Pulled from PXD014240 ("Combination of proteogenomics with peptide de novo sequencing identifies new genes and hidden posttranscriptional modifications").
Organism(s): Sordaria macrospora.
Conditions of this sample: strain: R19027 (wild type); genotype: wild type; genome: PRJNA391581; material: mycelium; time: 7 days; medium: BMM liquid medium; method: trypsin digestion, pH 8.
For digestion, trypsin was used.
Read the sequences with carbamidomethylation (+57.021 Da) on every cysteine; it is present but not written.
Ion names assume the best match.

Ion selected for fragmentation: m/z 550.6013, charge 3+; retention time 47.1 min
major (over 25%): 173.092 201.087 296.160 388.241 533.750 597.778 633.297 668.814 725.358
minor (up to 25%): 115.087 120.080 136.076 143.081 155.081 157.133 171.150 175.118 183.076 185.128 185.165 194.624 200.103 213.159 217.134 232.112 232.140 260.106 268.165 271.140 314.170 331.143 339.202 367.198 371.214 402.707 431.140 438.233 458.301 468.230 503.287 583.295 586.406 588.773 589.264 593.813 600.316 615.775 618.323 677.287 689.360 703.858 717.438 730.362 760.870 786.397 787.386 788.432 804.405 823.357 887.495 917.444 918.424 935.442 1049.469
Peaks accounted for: 115.087 [int(AA-28)]; 120.080 [immonium F]; 143.081 [int(AA)]; 157.133 [int(AI-28)]; 173.092 [a2]; 175.118 [y1]; 183.076 [b2-18]; 185.128 [int(AI)]; 194.624 [y3(2+)]; 200.103 [int(AQ)]; 201.087 [b2]; 232.112 [int(QM-28)]; 232.140 [y2]; 260.106 [int(QM)]; 271.140 [int(AAQ)]; 296.160 [b3-18]; 314.170 [b3]; 331.143 [int(AQM)]; 367.198 [b4-18]; 371.214 [y3-17]; 388.241 [y3]; 402.707 [y7(2+)]; 438.233 [b5-18]; 468.230 [y8(2+)]; 533.750 [y9(2+)]; 583.295 [y5-17]; 588.773 [y10-18(2+)]; 589.264 [y10-17(2+)]; 597.778 [y10(2+)]; 600.316 [y5]; 633.297 [y11(2+)]; 668.814 [y12(2+)]; 725.358 [y13(2+)]; 730.362 [y6-17]; 760.870 [y14(2+)]; 786.397 [y7-18]; 787.386 [y7-17]; 804.405 [y7]; 917.444 [y8-18]; 918.424 [y8-17]; 935.442 [y8]; 1049.469 [y9-17]
Best candidate: EAIAAQMMGFPDRGR
Conf.: confident
Mods: none; Molecular formula: C69H112N22O21S2; Monoisotopic mass: 1648.7814 Da; Precursor error: +0.4 ppm; Backbone bonds with an ion: 12 of 14; Source protein: Cyanate hydratase (cyn1, A0A8S9A359); Position in protein: 77-91; Species: Sordaria macrospora; Order not shown by the fragments: G9-F10, P11-D12